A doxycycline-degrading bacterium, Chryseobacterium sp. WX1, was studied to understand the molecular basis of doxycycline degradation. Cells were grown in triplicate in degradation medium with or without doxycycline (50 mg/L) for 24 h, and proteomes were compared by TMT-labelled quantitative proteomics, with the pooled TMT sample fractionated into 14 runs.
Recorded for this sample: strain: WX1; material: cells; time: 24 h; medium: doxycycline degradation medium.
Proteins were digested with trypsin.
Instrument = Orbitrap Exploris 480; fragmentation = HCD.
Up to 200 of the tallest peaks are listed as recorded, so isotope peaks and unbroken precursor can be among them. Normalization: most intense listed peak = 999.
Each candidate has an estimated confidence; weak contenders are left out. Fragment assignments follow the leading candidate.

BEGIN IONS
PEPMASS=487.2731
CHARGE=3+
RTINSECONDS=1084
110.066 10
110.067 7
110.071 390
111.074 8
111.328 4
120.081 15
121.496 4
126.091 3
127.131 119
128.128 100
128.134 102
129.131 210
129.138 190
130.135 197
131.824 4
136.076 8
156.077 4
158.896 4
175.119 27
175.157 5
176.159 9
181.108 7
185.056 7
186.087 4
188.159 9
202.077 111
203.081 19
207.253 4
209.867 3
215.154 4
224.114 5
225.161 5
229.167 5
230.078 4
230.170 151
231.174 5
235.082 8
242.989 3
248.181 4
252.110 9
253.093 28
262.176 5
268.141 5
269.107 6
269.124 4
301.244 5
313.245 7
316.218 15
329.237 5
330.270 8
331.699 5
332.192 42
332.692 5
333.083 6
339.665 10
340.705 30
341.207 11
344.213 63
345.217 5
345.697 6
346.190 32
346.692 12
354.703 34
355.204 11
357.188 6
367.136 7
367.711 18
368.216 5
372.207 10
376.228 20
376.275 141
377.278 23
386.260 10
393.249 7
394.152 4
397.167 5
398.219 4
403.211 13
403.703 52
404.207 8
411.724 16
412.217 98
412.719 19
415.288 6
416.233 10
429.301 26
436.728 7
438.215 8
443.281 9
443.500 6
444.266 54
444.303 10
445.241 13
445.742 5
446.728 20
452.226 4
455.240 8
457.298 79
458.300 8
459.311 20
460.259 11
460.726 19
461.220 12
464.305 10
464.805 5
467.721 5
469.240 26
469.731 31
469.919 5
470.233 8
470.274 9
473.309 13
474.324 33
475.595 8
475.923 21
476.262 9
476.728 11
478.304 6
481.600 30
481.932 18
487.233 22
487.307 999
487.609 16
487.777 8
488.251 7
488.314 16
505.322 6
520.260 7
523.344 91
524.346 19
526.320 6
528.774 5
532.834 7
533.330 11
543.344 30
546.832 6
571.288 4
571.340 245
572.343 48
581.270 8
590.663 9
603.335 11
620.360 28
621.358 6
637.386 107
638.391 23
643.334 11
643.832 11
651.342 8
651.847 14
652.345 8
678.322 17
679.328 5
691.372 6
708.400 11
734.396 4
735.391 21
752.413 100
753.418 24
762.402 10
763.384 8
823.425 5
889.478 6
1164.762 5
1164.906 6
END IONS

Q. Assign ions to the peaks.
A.
376.275  y1 +K(tmt)
523.344  y2 +F
262.176  y2 2+
637.386  y3 +N
752.413  y4 +D
889.478  y5 +H
445.241  y5 2+
344.213  b1 +(tmt)-N
457.298  b2 +I
571.340  b3 +N
708.400  b4 +H
354.703  b4 2+
823.425  b5 +D
412.217  b5 2+
469.240  b6 2+ +N
620.360  y3-NH3
734.396  y4-H2O
735.391  y4-NH3
436.728  y5-NH3 2+
691.372  b4-NH3
345.697  b4-H2O 2+
346.190  b4-NH3 2+
403.211  b5-H2O 2+
403.703  b5-NH3 2+
460.726  b6-NH3 2+
316.218  a1
429.301  a2
543.344  a3
481.600  prec-NH3 3+
224.114  int NH-CO
230.078  int DN
252.110  int NH
253.093  int HD
367.136  int NHD
110.071  imm(H)
120.081  imm(F)
230.170  intact tag
127.131  reporter ion
128.128  reporter ion
128.134  reporter ion
129.131  reporter ion
129.138  reporter ion
130.135  reporter ion
111.074  imm(H) 13C
231.174  intact tag 13C
345.217  b1 13C
346.692  b4-NH3 2+ 13C
355.204  b4 2+ 13C
377.278  y1 13C
404.207  b5-NH3 2+ 13C
412.719  b5 2+ 13C
445.742  y5 2+ 13C
458.300  b2 13C
481.932  prec-NH3 3+ 13C
524.346  y2 13C
572.343  b3 13C
638.391  y3 13C
753.418  y4 13C

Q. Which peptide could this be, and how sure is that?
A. (tmt)-NINHDNFK(tmt) [99%]

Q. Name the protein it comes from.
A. SusC/RagA family TonB-linked outer membrane protein (EU348_04110, A0A411DJ30, Chryseobacterium indologenes), residues 833 to 840.

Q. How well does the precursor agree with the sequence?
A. Theoretical m/z = 487.2734, thus error = -0.7 ppm.

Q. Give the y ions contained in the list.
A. y1, y2, y3, y4 and y5.

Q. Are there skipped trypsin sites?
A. Zero missed sites.